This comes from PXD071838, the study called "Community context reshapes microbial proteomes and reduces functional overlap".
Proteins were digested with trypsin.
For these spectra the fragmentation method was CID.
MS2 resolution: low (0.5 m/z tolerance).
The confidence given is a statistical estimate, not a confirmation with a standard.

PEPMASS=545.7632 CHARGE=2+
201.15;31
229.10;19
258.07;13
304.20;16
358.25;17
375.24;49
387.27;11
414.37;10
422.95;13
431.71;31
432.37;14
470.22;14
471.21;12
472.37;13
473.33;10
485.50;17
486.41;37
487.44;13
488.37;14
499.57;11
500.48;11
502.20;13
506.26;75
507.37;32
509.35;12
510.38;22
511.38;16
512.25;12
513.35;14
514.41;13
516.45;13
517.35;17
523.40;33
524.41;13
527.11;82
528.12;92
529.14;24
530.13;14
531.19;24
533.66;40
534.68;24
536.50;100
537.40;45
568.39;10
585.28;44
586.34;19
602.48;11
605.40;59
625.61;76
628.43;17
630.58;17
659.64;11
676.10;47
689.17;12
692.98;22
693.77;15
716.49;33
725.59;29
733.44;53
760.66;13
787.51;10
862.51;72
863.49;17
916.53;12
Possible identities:
1. DIEQVMAER (99%)
Modified residues: none; Chemical formula: C44H75N13O17S; Precursor error: -0.6 ppm; Matched intensity: 44%; Bond coverage: 7 of 8; Protein's organism: Butyrivibrio fibrisolvens; Order taken from the database: D1-I2
Fragment ions: precursor-18(2+) (536.50), y4 (506.26), y7 (862.51), y5 (605.40), y6 (733.44), y3 (375.24), b5 (585.28), b4 (486.41), b6 (716.49), y4 iso1 (507.37), y7(2+) (431.71), a2 (201.15), b2 (229.10), b5 iso1 (586.34), y7 iso1 (863.49), b3 (358.25), y2 (304.20), y8(2+) or y4-18 (488.37), b4 iso1 (487.44), b8 (916.53), b7 (787.51)